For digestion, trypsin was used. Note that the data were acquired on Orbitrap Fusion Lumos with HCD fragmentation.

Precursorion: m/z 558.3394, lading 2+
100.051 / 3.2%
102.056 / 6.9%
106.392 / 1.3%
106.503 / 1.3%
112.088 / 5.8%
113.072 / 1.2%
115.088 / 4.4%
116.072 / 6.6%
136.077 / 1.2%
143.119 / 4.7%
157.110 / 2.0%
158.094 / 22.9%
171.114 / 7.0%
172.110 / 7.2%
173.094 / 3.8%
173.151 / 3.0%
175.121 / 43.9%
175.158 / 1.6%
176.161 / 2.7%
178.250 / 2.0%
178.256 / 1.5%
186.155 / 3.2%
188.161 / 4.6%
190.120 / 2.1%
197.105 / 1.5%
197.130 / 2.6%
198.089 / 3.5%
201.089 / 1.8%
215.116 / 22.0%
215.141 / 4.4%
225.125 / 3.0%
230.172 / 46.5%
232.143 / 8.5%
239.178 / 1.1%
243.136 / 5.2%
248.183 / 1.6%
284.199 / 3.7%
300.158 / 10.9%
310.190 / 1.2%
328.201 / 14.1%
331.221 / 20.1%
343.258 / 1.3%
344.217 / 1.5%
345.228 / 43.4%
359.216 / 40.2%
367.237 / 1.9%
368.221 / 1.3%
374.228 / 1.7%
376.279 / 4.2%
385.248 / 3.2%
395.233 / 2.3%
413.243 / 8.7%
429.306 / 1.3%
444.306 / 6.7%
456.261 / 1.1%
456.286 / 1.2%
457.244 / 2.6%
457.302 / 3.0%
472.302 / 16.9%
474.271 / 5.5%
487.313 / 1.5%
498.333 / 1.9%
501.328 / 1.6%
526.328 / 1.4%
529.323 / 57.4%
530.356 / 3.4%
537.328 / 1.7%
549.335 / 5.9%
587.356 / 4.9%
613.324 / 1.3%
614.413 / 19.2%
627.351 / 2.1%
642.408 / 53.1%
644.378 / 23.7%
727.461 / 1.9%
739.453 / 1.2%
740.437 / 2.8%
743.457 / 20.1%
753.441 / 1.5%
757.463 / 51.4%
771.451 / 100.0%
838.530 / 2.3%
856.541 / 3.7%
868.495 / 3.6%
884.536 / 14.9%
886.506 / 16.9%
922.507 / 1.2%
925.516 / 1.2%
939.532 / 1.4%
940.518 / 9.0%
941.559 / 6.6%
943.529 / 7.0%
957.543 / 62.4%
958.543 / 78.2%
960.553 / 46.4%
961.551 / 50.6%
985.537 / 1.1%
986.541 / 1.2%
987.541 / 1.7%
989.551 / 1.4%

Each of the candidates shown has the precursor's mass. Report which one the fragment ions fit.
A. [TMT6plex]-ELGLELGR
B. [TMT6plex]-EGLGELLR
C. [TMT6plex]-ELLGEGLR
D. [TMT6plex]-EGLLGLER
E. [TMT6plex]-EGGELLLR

A, sequence [TMT6plex]-ELGLELGR. Ion types: b and y; matched: 14 for A, 6 for B, 10 for C, 8 for D and 4 for E.

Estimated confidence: high, 99%
Labelled peaks: [(102.056, "E immonium"), (112.088, "R-NH3 immonium"), (143.119, "internal-LG-CO"), (157.110, "y(1)-H2O"), (158.094, "y(1)-NH3"), (171.114, "internal-LG"), (175.121, "y(1)"), (215.116, "y(2)-NH3"), (215.141, "internal-LE-CO"), (225.125, "internal-LE-H2O"), (230.172, "cleaved tag"), (232.143, "y(2)"), (243.136, "internal-LE"), (284.199, "internal-LGL"), (300.158, "internal-GLE"), (328.201, "y(3)-NH3"), (331.221, "a(1)"), (345.228, "y(3)"), (359.216, "b(1)"), (413.243, "internal-LGLE"), (444.306, "a(2)"), (456.261, "y(4)-H2O"), (457.244, "y(4)-NH3"), (472.302, "b(2)"), (474.271, "y(4)"), (501.328, "a(3)"), (529.323, "b(3)"), (549.335, "prec-H2O^2"), (587.356, "y(5)"), (614.413, "a(4)"), (627.351, "y(6)-NH3"), (642.408, "b(4)"), (644.378, "y(6)"), (739.453, "y(7)-H2O"), (740.437, "y(7)-NH3"), (743.457, "a(5)"), (753.441, "b(5)-H2O"), (757.463, "y(7)"), (771.451, "b(5)"), (856.541, "a(6)"), (884.536, "b(6)"), (941.559, "b(7)")]